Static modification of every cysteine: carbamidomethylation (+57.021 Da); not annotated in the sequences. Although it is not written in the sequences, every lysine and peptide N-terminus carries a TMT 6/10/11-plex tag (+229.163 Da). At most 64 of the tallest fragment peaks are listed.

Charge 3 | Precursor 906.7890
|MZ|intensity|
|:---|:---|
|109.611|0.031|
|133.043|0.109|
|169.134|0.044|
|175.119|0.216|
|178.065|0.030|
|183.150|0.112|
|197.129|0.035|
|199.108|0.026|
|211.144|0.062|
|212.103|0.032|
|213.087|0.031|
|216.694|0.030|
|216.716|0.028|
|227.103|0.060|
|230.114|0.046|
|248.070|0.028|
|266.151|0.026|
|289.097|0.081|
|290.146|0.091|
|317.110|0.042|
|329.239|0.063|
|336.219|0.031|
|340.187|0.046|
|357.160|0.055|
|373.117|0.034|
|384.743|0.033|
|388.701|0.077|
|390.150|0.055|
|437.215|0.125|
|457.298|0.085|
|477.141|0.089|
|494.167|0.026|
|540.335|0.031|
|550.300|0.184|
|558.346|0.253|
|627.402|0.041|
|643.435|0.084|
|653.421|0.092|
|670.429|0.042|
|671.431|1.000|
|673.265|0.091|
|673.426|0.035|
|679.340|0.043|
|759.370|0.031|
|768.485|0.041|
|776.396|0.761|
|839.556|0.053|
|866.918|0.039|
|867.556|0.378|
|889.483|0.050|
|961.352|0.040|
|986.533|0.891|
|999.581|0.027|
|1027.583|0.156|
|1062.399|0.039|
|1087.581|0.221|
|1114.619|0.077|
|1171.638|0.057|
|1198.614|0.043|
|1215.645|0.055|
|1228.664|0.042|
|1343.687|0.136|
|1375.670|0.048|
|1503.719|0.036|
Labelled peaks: 133.043 is imm. C(cam), 169.134 is internal-PV-CO, 175.119 is y1, 183.150 is internal-LP-CO, 197.129 is internal-PV, 199.108 is internal-TP, 211.144 is internal-LP, 212.103 is internal-QT-H2O, 227.103 is internal-PE, 230.114 is internal-QT, 248.070 is internal-CS, 289.097 is internal-CQ, 290.146 is y2, 317.110 is internal-SGGD, 329.239 is b1, 340.187 is internal-LPE, 357.160 is internal-PVC, 388.701 is y6++, 437.215 is y3, 457.298 is b2, 540.335 is b3-H2O, 550.300 is y4, 558.346 is b3, 643.435 is a4, 653.421 is b4-H2O, 671.431 is b4, 679.340 is y5, 759.370 is y6-NH3, 768.485 is b5, 776.396 is y6, 839.556 is a6, 867.556 is b6, 889.483 is y7, 986.533 is y8, 1027.583 is b7, 1087.581 is y9, 1114.619 is b8, 1171.638 is b9, 1198.614 is y10-NH3, 1215.645 is y10, 1228.664 is b10, 1343.687 is b11, 1375.670 is y11, 1503.719 is b12
Peptide: VQTLPVCSGGDCQTPLPELFDR
Assignment confidence: 0.99
PTMs: only the fixed ones | Chemical formula: C114[13C]4H189N30[15N]O38S2 | Calculated mass: 2717.3356 Da | Share of listed intensity explained: 89% | Backbone bonds with an ion: 21 of 21 | Protein match: Prolactin (Prl, P01237) | Location: 27-48 | Species: Rattus norvegicus | Observed mass: 2717.345 Da | Specificity: one end was not made by the enzyme | Order not shown by the fragments: none

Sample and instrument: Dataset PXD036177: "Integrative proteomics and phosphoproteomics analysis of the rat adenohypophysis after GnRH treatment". In terms of species, the sample is from Rattus norvegicus. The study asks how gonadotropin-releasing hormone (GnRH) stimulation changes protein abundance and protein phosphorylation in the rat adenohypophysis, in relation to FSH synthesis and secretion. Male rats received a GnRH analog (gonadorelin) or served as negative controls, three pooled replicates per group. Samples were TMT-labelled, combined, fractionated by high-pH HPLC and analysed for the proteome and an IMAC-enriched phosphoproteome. The sample: material: adenohypophysis; multiplexed conditions: negative control and GnRH (gonadorelin) treated. The digesting enzyme was trypsin. The mass spectrometer used was Q Exactive HF, with HCD as the fragmentation method.